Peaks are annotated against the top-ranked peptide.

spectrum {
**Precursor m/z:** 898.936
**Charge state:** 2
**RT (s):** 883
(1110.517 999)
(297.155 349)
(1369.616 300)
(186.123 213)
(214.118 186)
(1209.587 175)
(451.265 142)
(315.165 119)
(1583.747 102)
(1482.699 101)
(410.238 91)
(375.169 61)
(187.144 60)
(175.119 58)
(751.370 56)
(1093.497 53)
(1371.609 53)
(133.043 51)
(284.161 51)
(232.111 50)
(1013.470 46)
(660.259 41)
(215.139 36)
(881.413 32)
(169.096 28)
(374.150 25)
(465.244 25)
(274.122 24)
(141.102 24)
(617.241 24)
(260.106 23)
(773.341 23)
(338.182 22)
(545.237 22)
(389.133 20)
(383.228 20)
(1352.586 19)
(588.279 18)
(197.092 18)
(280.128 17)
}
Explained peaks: 1110.517: y9; 297.155: b3-H2O; 1369.616: y11; 186.123: a2; 214.118: b2; 1209.587: y10; 451.265: y3; 315.165: b3; 1583.747: y13; 1482.699: y12; 410.238: b4-H2O; 375.169: int(TIC[Carbamidomethyl]); 187.144: int(TI-CO); 175.119: y1; 751.370: y6; 1093.497: y9-NH3; 133.043: Imm-C(cam); 232.111: int(C[Carbamidomethyl]V-CO); 1013.470: y8; 660.259: int(PDFGQD); 215.139: int(TI); 881.413: b8-H2O; 274.122: int(IC[Carbamidomethyl]); 260.106: int(C[Carbamidomethyl]V); 338.182: y2; 545.237: int(PDFGQ); 1352.586: y11-NH3; 588.279: b5; 197.092: b2-NH3
Best match: NVTIC[Carbamidomethyl]VPDFGQDLYR [near certain]
Mods: carbamidomethylation on C5
Chemical formula: C79H121N21O25S
Share of listed intensity explained: 92%
Cleavages seen: 10 of 14
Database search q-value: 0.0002
Observed mass: 1795.857 Da

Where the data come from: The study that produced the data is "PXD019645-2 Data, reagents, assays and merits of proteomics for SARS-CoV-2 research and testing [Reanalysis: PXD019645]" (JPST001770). The peptides result from digestion with trypsin. Data acquired on Orbitrap Fusion Lumos.